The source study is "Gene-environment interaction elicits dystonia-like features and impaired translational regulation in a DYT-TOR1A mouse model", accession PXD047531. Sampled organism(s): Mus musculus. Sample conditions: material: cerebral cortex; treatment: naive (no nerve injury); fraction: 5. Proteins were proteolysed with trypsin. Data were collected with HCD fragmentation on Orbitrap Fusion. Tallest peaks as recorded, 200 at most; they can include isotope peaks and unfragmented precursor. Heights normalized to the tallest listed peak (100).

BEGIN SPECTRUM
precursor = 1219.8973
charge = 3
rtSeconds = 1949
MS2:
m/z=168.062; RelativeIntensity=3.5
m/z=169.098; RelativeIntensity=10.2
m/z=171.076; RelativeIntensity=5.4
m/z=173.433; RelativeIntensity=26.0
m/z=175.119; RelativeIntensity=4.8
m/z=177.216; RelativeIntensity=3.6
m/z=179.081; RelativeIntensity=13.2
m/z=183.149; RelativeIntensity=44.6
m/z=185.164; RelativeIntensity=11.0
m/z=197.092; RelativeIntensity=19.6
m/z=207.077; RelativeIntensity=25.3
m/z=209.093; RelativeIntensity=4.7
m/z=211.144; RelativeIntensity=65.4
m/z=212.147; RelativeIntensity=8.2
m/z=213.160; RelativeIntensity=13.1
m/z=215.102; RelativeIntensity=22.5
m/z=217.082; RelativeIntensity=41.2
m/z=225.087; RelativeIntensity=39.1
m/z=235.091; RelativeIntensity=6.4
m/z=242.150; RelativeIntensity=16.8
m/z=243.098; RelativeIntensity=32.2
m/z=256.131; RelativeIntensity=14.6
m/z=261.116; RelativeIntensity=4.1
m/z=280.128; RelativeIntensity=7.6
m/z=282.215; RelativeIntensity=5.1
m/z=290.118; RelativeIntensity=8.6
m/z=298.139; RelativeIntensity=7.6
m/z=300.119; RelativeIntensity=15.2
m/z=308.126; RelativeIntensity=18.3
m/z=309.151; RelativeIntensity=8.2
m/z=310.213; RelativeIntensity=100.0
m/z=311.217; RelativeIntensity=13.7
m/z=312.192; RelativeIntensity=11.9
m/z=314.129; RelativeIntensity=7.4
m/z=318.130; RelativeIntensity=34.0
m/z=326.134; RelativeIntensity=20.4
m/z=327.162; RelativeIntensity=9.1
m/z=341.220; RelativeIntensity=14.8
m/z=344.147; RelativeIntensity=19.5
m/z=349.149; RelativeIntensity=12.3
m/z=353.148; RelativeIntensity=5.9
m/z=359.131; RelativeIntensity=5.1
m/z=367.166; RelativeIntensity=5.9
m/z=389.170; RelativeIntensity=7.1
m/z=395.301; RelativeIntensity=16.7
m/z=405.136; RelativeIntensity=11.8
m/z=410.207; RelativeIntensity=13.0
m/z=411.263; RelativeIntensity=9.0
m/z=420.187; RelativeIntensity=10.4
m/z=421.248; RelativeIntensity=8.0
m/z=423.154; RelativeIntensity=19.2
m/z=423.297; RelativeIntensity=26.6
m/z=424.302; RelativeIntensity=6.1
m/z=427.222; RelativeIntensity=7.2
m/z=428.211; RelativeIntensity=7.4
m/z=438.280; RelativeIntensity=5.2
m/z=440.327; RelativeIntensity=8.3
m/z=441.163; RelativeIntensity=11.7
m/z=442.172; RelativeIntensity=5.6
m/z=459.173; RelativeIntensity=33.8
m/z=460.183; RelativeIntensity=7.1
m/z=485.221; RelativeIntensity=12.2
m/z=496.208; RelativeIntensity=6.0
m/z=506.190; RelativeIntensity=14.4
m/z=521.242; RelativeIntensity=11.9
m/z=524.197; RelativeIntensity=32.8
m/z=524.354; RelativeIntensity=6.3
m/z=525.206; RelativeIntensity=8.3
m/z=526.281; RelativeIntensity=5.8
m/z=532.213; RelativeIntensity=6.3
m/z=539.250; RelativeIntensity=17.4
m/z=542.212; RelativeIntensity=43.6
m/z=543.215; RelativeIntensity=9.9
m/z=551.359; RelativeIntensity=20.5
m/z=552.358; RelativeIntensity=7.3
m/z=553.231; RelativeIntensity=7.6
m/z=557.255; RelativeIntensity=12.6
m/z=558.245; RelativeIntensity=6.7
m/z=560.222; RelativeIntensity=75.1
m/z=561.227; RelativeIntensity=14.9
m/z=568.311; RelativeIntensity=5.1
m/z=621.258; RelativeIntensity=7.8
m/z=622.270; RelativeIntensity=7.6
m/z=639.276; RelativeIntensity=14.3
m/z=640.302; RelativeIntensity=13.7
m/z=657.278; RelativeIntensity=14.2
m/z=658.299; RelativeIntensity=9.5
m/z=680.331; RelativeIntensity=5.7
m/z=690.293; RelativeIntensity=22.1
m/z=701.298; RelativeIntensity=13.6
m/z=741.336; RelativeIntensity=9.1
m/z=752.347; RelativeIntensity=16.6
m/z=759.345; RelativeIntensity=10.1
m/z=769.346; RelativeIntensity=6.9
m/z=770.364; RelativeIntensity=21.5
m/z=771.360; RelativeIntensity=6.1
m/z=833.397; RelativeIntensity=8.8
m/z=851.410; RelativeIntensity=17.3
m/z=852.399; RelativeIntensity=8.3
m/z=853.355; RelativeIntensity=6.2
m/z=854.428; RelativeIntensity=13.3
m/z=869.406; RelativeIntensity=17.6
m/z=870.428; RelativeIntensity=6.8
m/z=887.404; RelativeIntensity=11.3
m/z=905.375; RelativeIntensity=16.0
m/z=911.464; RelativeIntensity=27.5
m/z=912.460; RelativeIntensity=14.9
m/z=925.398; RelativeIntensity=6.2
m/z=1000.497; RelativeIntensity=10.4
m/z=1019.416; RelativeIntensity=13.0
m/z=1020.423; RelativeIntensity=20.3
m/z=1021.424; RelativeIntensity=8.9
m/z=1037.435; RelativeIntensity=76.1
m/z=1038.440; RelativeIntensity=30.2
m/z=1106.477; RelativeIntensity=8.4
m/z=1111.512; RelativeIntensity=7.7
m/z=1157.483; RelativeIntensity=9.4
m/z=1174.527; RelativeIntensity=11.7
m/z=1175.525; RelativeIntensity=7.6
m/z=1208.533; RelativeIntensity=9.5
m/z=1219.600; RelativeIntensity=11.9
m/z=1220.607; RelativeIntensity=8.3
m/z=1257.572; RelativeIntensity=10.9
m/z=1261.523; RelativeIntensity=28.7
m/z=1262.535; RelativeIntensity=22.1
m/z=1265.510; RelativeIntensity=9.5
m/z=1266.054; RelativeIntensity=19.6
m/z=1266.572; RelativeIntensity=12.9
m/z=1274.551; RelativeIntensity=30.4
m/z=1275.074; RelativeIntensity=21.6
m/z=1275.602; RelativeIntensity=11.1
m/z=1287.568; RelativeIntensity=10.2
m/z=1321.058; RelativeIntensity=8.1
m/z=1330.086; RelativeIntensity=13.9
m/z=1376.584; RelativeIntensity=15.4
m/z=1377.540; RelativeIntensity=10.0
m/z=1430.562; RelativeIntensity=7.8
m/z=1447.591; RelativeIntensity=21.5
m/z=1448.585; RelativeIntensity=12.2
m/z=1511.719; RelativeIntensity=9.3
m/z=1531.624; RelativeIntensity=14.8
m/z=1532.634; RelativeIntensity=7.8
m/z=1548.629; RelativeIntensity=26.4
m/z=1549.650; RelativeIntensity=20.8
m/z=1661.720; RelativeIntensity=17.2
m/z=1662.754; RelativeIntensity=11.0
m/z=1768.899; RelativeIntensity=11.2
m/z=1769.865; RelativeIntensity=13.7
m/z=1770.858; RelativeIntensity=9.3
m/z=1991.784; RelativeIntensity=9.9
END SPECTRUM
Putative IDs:
1. (ac)-EATDTPIVIQPASATETTQLTADSHPSYHTDGFN: 40%
Measured neutral mass: 3656.670 Da
Annotated peaks: a2 (215.102) | b2-H2O (225.087) | b2 (243.098) | PAS internal (256.131) | y2 (280.128) | TDT-H2O internal (300.119) | PIV internal (310.213) | PIV internal iso1 (311.217) | TPI internal (312.192) | TDT internal (318.130) | b3-H2O (326.134) | VIQ internal (341.220) | b3 (344.147) | ATDT internal (389.170) | TPIV internal (411.263) | PIVI internal (423.297) | PIVI internal iso1 (424.302) | DTPI internal (427.222) | b4-H2O (441.163) | b4 (459.173) | b5-H2O (542.212) | b5-H2O iso1 (543.215) | PIVIQ internal (551.359) | PIVIQ internal iso1 (552.358) | y5 (553.231) | PASATE internal (557.255) | b5 (560.222) | b5 iso1 (561.227) | y11-H2O++ (622.270) | b6-H2O (639.276) | b6 (657.278) | y6 (690.293) | b7-H2O (752.347) | b7 (770.364) | b7 iso1 (771.360) | b8-H2O (851.410) | y7 (853.355) | y9-H2O (1019.416) | y9-NH3 (1020.423) | y9-NH3 iso1 (1021.424) | y9 (1037.435) | y9 iso1 (1038.440) | y10-NH3 (1157.483) | y11 (1261.523) | y11 iso1 (1262.535) | y24-NH3++ (1266.054) | y24++ (1274.551) | y25-NH3++ (1330.086) | y13-NH3 (1430.562) | y13 (1447.591) | y13 iso1 (1448.585) | y14-NH3 (1531.624) | y14-NH3 iso1 (1532.634) | y14 (1548.629) | y15 (1661.720)